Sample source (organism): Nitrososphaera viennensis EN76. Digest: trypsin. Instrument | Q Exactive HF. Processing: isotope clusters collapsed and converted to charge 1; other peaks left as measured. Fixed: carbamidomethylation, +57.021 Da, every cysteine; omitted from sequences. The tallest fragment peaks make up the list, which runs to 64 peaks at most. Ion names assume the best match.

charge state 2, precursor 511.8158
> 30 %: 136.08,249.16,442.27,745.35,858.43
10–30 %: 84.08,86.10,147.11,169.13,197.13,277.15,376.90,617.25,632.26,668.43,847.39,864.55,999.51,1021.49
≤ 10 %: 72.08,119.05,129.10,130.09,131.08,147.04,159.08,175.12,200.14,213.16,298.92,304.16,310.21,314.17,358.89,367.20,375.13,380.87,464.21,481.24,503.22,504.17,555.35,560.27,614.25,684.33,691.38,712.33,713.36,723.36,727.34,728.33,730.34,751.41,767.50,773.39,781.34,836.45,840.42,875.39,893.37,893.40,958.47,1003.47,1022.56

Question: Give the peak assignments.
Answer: 147.11 y1 +K, 442.27 y4 +PPT, 555.35 y5 +I, 668.43 y6 +L, 767.50 y7 +V, 864.55 y8 +P, 159.08 b2 +GT, 129.10 y1-H2O, 130.09 y1-NH3, 131.08 a2, 72.08 immonium V, 84.08 immonium K-NH3, 86.10 immonium L/I

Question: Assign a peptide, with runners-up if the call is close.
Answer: GTPVLIPPTK - 99%

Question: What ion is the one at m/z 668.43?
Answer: m/z 668.43 is identified as y6, representing the last 6 residues (LIPPTK), charge 1+.

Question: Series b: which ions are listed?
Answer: b2.

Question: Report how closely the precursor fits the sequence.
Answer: That is an error of -0.1 ppm, since the calculated m/z is 511.8159.